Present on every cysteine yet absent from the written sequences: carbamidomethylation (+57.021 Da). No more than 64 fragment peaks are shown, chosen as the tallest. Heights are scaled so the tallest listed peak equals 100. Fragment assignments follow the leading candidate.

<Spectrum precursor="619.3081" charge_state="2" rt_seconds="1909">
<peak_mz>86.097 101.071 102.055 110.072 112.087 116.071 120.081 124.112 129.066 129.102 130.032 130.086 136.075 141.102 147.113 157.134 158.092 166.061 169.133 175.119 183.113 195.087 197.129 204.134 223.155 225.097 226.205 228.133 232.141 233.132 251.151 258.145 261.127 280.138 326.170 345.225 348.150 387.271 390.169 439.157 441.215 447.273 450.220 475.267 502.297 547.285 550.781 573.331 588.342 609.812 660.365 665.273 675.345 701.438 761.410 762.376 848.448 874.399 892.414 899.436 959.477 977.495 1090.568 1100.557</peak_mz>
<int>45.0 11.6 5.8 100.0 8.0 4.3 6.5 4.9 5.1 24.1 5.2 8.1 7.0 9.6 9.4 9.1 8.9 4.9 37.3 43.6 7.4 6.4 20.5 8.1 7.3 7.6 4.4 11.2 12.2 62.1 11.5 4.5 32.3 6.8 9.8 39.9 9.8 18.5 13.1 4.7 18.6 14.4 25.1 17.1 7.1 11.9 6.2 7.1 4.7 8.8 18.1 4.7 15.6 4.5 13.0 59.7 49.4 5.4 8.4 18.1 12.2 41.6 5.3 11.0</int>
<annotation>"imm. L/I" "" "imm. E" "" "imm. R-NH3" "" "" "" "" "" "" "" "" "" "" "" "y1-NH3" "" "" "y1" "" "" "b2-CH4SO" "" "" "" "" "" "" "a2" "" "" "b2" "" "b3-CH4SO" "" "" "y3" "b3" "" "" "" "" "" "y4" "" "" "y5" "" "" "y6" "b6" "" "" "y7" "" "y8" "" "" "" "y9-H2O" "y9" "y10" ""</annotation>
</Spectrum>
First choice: M(ox)LESTSADVLR
Reliability: confident
Other possibilities: none in contention
Modified residues: oxidation on M1
Monoisotopic mass: 1236.6020 Da
Precursor mass error: -0.3 ppm
Explained intensity: 41%
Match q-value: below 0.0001
Precursor neutral mass: 1236.602 Da
Order not shown by the fragments: V9-L10

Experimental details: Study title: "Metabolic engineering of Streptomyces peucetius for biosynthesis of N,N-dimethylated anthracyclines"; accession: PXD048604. Sample species: Streptomyces peucetius subsp. caesius. Proteolysis was carried out with trypsin. Fragmentation by HCD; spectra measured on Q Exactive HF.